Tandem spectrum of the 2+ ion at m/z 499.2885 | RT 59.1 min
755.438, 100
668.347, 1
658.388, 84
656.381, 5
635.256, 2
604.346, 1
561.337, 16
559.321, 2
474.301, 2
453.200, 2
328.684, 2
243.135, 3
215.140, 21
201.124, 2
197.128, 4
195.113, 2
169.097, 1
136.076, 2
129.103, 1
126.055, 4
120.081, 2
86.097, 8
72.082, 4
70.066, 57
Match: EIPPSISRV (firm)
Modified residues: none
Monoisotopic mass: 996.5604 Da
Mass error: +2.1 ppm
Cleavages seen: 4 of 8
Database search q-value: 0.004
Organism: Homo sapiens
Observed mass: 996.562 Da
Peak annotations:
y4	474.301
y5	561.337
y6	658.388
y7	755.438
b2	243.135
a2	215.140
internal PP	195.113
internal SI	201.124
imm(P)	70.066
imm(V)	72.082
imm(L/I)	86.097

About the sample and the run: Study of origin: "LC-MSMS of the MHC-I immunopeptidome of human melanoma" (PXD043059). The sample derives from Homo sapiens. The sample: extract: MHC class I immunoprecipitated peptides. Was there a digestion step? No, the peptides were measured without protease treatment. Instrument: orbitrap.